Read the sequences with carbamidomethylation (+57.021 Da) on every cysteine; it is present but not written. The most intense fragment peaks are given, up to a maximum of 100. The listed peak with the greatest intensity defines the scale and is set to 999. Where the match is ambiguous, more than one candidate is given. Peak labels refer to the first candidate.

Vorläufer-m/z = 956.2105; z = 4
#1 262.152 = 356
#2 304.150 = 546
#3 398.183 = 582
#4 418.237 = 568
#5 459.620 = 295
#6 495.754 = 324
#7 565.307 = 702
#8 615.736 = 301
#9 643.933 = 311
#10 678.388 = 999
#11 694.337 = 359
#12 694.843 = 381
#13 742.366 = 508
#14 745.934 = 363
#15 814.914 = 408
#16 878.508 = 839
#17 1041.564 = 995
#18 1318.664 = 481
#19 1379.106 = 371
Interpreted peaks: 262.152 [y2], 418.237 [y4], 565.307 [y5], 678.388 [y6], 878.508 [y8], 1041.564 [y9], 1318.664 [y11], 398.183 [b3], 694.337 [b13 2+], 814.914 [b15 2+], 742.366 [b14-NH3 2+], 694.843 [b13 2+ 13C]
Rank 1: NPWPNVDAHSGVLLQYYGMTEMNYYTVLFGVSR
Confidence: fairly confident
Not ruled out: -
Modifications: none; Elemental formula: C175H253N43O50S2; Share of listed intensity explained: 74%; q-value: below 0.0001; Taxon: Homo sapiens

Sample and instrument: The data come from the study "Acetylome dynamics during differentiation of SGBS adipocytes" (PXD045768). Material from Homo sapiens was analysed. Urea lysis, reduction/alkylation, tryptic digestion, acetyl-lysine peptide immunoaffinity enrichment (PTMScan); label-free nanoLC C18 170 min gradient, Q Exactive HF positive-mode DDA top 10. The protease here was trypsin. MS used: Q Exactive HF.